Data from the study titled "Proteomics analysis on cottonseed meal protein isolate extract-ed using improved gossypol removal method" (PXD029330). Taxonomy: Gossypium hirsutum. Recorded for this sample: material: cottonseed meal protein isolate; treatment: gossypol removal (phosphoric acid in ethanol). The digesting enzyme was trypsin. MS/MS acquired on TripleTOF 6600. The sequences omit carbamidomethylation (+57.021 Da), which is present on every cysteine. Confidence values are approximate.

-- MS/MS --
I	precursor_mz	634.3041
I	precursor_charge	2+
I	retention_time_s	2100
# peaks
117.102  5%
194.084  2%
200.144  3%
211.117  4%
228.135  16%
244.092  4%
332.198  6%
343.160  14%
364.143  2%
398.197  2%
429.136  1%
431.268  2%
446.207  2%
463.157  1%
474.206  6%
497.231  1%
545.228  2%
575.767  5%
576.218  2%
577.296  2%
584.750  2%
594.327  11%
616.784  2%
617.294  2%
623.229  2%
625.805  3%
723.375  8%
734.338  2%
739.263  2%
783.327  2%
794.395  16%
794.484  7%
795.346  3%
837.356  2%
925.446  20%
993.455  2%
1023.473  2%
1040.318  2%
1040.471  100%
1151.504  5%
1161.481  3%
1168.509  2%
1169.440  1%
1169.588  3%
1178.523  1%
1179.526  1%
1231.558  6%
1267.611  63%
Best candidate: VQDMAEYVGQK [99%]
Mods: none | Calculated monoisotopic mass: 1266.5914 Da | Matched intensity: 80% | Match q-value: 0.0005 | Source protein: Oleosin (LOC107926388, A0A1U8LH53) | Neutral mass: 1266.594 Da | Stretches of unproven order: G9-K11
Ion assignments: b2 at 228.135 | int QD at 244.092 | y3 at 332.198 | b3 at 343.160 | y4 at 431.268 | a4 at 446.207 | b4 at 474.206 | b5 at 545.228 | y10-H2O++ at 575.767 | y5-NH3 at 577.296 | y5 at 594.327 | y6 at 723.375 | y7 at 794.395 | b7 at 837.356 | y8 at 925.446 | y9 at 1040.471 | y10-NH3 at 1151.504 | y10 at 1168.509 | precursor at 1267.611